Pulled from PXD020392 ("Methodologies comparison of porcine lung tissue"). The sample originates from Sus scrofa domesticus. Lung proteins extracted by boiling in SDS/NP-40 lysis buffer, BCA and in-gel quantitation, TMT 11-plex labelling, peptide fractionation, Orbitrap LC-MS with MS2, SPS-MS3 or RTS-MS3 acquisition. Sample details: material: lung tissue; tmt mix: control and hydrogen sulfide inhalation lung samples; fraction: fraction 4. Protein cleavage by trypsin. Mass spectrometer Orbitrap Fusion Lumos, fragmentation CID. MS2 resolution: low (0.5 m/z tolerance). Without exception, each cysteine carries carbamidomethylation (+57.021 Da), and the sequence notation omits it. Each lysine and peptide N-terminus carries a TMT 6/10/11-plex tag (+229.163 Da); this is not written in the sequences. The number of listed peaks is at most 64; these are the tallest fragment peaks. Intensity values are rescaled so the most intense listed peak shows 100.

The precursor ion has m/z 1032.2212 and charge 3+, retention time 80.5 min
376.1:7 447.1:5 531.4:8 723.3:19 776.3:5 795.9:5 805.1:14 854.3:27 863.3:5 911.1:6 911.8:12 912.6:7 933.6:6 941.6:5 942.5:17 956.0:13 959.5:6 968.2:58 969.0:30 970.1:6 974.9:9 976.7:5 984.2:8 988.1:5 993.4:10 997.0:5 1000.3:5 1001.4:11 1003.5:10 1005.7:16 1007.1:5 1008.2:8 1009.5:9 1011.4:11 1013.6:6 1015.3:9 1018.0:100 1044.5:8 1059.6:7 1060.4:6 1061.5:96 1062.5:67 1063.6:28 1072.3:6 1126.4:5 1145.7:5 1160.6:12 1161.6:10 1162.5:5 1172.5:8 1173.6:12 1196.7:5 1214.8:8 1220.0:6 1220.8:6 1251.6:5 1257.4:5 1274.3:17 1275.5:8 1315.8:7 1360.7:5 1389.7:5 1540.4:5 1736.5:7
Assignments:
m/z 376.1: y1
m/z 447.1: y2
m/z 776.3: y5
m/z 1061.5: y8
m/z 531.4: y8^2
m/z 1059.6: b8
m/z 1172.5: b9
m/z 723.3: b12^2
m/z 854.3: b14^2
m/z 911.8: b15^2
m/z 968.2: b16^2
m/z 1044.5: y8-17
m/z 1009.5: y17-18^2
m/z 942.5: b7-18
m/z 1315.8: b23-18^2
m/z 1160.6: y9 or b20^2
m/z 1062.5: y8 isotope
Best candidate: VQETGDTVISNAYVDLVPTSDTLAK [very likely, 90%]
Modified residues: only the fixed ones | Formula: C130[13C]8H226N30[15N]2O47 | Monoisotopic mass: 3093.6487 Da | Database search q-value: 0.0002 | Order taken from the database: V1-V8, S10-A12, Y13-V14, P18-S20, D21-L23